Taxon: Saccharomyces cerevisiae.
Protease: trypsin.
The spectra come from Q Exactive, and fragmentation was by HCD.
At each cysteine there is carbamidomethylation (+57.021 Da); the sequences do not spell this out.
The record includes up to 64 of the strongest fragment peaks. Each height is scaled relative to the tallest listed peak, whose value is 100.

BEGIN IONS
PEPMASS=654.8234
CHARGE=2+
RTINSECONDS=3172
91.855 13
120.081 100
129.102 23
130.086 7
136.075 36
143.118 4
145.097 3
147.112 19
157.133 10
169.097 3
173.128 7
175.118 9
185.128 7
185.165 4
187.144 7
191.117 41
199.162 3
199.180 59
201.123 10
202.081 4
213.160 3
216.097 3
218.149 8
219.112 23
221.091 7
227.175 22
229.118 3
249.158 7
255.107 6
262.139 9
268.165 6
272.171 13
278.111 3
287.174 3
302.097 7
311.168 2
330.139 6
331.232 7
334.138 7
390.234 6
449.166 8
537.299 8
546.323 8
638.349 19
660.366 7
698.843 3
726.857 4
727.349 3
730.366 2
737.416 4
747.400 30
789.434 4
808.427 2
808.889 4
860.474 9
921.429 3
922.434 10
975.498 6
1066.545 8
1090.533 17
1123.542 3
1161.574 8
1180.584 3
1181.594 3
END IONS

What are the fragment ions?
147.112 y1 +K, 218.149 y2 +A, 331.232 y3 +L, 546.323 y5 +SQ, 660.366 y6 +N, 747.400 y7 +S, 860.474 y8 +L, 975.498 y9 +D, 1090.533 y10 +D, 1161.574 y11 +A, 219.112 b2 +FA, 334.138 b3 +D, 449.166 b4 +D, 129.102 y1-H2O, 130.086 y1-NH3, 201.123 y2-NH3, 730.366 y7-NH3, 191.117 a2, 157.133 int. LA-CO, 185.128 int. LA, 202.081 int. SN, 216.097 int. SQ, 229.118 int. DL, 302.097 int. ADD, 330.139 int. NSQ, 120.081 imm. F

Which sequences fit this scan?
FADDLSNSQLAK (prob. 0.99)

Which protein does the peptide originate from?
Cytochrome c oxidase assembly protein COX20, mitochondrial (COX20, Q04935), residues 47 to 58.

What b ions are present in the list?
b2, b3 and b4.

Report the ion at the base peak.
m/z 120.081 is assigned as imm. F, that is, the immonium ion of phenylalanine.

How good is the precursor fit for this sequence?
Since the calculated m/z is 654.8251, the error works out to -2.7 ppm.